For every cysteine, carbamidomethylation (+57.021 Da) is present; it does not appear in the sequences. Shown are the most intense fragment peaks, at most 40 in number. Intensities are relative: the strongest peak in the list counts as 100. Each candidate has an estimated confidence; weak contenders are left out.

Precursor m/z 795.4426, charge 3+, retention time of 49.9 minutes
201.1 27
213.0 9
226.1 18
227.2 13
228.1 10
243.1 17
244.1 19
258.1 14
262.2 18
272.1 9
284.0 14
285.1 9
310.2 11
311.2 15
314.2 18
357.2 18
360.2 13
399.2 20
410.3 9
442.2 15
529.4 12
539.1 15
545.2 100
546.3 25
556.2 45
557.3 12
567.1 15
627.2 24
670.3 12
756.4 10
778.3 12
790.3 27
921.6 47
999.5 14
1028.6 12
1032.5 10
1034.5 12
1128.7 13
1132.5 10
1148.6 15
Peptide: KTVIDVNFDKPVISGLIPGEDK
Confidence in the match: probable
PTMs: none; Elemental formula: C108H178N26O34; Calculated monoisotopic mass: 2383.2999 Da; Share of listed intensity explained: 32%; Cleavages seen: 5 of 21; From protein: Bacillopeptidase F (bpr, P16397); Protein's organism: Bacillus subtilis
Peak labels:
y2: 262.2
y5: 545.2
y21²⁺: 1128.7
b4: 442.2
b9: 1032.5
y2-H2O: 244.1
b3-H2O: 311.2
a5: 529.4
y10 or y19²⁺: 1028.6
y5+i: 546.3

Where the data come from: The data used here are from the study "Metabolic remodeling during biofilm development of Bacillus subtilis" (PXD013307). This sample is of Bacillus subtilis subsp. subtilis NCIB 3610 = ATCC 6051 = DSM 10 origin. Sample conditions: strain: NCIB 3610; material: pellicle biofilm cells; time: 28 h. The proteins were cleaved with trypsin. Fragmentation: HCD. The fragment scans are low resolution (about ±0.5 m/z).